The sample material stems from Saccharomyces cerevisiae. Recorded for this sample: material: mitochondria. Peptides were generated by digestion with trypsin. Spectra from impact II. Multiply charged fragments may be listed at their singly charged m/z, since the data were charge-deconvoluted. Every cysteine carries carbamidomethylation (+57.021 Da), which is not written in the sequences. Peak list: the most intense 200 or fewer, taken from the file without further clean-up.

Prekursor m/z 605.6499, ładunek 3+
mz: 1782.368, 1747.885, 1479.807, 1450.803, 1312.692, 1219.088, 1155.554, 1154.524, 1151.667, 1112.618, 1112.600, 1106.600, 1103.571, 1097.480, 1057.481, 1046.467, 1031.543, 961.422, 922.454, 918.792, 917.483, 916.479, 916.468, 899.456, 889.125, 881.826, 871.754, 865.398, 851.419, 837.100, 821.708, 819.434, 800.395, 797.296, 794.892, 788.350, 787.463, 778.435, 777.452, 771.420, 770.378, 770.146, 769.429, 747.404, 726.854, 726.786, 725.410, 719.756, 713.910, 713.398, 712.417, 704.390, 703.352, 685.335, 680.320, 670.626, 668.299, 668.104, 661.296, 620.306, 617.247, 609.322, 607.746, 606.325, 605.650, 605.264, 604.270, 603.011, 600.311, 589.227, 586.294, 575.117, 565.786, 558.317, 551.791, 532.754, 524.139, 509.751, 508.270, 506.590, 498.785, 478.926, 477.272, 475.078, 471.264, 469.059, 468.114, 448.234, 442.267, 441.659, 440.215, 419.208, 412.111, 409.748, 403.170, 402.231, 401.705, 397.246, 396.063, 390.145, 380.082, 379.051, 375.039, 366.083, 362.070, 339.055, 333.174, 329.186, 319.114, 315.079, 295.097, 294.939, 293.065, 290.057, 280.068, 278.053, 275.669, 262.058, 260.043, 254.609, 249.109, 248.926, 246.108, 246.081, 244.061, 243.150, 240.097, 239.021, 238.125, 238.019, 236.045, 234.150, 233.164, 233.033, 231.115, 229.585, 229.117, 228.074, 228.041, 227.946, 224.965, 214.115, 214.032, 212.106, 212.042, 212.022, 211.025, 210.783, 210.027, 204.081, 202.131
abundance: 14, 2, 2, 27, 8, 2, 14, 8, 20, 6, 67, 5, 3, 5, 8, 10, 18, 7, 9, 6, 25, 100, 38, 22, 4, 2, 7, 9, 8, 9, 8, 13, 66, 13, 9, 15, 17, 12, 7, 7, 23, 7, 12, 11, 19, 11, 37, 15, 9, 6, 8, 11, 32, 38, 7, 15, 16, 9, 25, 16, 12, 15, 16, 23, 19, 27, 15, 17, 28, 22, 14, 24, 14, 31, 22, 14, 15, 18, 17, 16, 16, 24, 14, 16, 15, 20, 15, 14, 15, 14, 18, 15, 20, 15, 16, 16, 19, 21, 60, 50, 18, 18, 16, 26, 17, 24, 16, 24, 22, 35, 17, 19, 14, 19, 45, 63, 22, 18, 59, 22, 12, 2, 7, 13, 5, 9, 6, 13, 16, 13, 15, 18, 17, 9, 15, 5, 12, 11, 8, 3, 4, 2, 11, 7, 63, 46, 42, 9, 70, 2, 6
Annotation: b3+ at 390.15, y7-NH3++ at 401.71, y4+ at 477.27, y9++ at 508.27, y5-H2O+ at 558.32, p+++ at 605.65, b6-H2O+ at 685.34, b6+ at 703.35, y6+ at 704.39, y13++ at 713.40, b7+ at 800.40, y7+ at 819.43, b8+ at 899.46, y8+ at 916.47, y10+ at 1112.60, y12+ at 1312.69
Best hit: TCQISLPVPDQVSKDK
Probability: 90%
Elemental formula: C77H131N21O27S; Monoisotopic mass: 1813.9244 Da; Error: +1.9 ppm; Explained intensity: 16%; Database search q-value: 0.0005; Species: Saccharomyces cerevisiae; Precursor neutral mass: 1813.928 Da